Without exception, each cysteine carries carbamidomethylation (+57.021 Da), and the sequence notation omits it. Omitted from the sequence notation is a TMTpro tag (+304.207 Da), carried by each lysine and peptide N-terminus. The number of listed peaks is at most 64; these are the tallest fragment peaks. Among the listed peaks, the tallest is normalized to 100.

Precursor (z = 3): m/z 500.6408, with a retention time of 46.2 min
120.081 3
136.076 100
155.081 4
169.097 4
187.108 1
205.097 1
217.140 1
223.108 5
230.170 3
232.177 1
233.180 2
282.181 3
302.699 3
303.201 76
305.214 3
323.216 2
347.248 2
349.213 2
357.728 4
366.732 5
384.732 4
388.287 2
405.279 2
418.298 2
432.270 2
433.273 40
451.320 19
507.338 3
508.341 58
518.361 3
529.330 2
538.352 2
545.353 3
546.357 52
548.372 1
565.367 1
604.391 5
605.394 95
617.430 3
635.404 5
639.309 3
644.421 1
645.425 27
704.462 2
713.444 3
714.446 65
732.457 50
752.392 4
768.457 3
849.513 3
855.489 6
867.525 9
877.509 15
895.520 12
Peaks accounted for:
451.32  y_1
508.34  y_2
605.39  y_3
303.20  y_3(2+)
768.46  y_4
384.73  y_4(2+)
855.49  y_5
433.27  b_1
546.36  b_2
645.43  b_3
732.46  b_4
895.52  b_5
529.33  b_2-NH3
714.45  b_4-H2O
877.51  b_5-H2O
405.28  a_1
518.36  a_2
617.43  a_3
704.46  a_4
867.53  a_5
155.08  internal PG
169.10  internal VS-H2O
187.11  internal VS
136.08  immonium Y
305.21  cleaved tag
Rank 1: QLVSYPGK (very high)
Formula: C57[13C]14H116N12[15N]4O18 | Monoisotopic mass: 1498.9005 Da | Mass error: +0.1 ppm | Share of listed intensity explained: 90% | Bonds covered: 7 of 7 | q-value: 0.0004 | Protein: Nuclear cap-binding protein subunit 1 (Ncbp1, Q3UYV9) | Organism: Mus musculus | Observed mass: 1498.901 Da | Stretches of unproven order: none

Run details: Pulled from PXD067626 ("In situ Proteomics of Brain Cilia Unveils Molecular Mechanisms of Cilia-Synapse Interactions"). The sample material stems from Mus musculus. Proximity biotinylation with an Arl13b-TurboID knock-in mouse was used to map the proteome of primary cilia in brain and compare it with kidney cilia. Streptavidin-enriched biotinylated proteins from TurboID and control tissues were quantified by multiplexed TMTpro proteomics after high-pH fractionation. Streptavidin bead enrichment of biotinylated proteins, on-bead trypsin digestion, TMTpro labelling, pooling, high-pH reversed-phase fractionation (6 or 12 fractions); nanoLC on Accucore C18 with FAIMS on Orbitrap Exploris 480 or Ascend, HCD MS2. Cleavage enzyme: trypsin. Ion dissociation was performed by HCD.